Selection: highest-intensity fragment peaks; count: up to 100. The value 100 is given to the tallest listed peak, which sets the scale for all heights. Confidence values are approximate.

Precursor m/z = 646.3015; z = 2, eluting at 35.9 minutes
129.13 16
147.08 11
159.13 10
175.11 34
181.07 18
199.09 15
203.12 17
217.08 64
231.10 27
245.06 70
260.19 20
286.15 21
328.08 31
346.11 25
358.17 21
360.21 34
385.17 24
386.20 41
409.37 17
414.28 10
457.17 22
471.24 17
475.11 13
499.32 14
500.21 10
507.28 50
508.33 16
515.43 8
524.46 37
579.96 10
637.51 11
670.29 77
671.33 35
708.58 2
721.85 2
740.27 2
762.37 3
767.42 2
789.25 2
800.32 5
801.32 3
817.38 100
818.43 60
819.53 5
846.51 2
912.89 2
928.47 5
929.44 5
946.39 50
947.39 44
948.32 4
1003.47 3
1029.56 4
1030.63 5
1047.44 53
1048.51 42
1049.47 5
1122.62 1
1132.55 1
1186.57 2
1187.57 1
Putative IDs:
* DETEFYFGKR (very strong)
Monoisotopic mass: 1290.5881 Da
Share of listed intensity explained: 71%
Cleavages seen: 7 of 9
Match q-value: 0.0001
Measured neutral mass: 1290.588 Da
Residues whose order the peaks leave open: D1-E2, G8-K9
What each peak is:
175.11	y1
217.08	a2
245.06	b2
286.15	y2-NH3
328.08	b3-H2O
346.11	b3
360.21	y3
409.37	y6 2+
457.17	b4-H2O
475.11	b4
507.28	y4
508.33	y4 isotope
515.43	y8-H2O 2+
524.46	y8 2+
579.96	y9-H2O 2+
637.51	prec-H2O 2+
670.29	y5
671.33	y5 isotope
800.32	y6-NH3
801.32	y6-NH3 isotope
817.38	y6
818.43	y6 isotope
928.47	y7-H2O
929.44	y7-NH3
946.39	y7
1029.56	y8-H2O
1047.44	y8
1048.51	y8 isotope

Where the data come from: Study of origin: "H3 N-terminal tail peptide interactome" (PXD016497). The sample was obtained from Xenopus laevis. Conditions of this sample: material: egg extract; extract: biotinylated H3.3 N-terminal tail peptide pull-down, streptavidin beads. Enzymatic digestion was performed using trypsin. Instrument: Orbitrap Fusion, HCD. Fragments were measured at unit resolution, so match them within 0.5 m/z.